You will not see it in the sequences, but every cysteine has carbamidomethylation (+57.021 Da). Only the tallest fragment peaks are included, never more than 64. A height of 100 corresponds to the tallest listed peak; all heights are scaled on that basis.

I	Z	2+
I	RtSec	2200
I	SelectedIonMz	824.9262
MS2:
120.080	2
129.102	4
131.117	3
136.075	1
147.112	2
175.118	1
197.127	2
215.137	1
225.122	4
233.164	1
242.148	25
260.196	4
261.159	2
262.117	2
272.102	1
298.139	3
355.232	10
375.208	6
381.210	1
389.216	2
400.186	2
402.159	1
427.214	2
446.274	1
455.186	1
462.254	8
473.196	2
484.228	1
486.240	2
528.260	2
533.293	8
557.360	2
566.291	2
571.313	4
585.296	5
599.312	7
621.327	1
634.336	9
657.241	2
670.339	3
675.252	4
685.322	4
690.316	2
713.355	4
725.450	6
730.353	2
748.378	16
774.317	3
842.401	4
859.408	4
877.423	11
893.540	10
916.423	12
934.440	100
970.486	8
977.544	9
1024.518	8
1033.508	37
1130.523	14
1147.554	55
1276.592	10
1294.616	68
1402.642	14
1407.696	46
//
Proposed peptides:
#1 LQLFNVGENTASDIK, 99%
Mass error: -5.4 ppm
Bond coverage: 12 of 14
Assigned peaks:
- 147.112: y1
- 260.196: y2
- 462.254: y4
- 533.293: y5
- 634.336: y6
- 748.378: y7
- 877.423: y8
- 934.440: y9
- 1033.508: y10
- 1147.554: y11
- 1294.616: y12
- 1407.696: y13
- 242.148: b2
- 355.232: b3
- 129.102: y1-H2O
- 859.408: y8-H2O
- 916.423: y9-H2O
- 1130.523: y11-NH3
- 225.122: b2-NH3
- 599.312: b5-NH3
- 233.164: int LF-CO
- 261.159: int LF
- 262.117: int FN
- 389.216: int QLF
- 402.159: int GENT
- 120.080: Imm-F

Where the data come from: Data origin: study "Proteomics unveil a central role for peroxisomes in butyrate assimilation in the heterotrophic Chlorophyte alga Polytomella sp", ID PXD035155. The sample comes from Polytomella sp. SAG 198.80. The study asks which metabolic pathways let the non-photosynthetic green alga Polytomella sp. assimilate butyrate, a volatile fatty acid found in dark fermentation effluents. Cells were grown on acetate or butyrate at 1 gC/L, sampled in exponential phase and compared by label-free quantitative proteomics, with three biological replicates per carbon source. The sample: strain: SAG 198.80; material: cells; medium: HAP medium with acetate (1 gC/L); time: exponential growth phase. The protease here was trypsin. Note that the instrument was Q Exactive HF.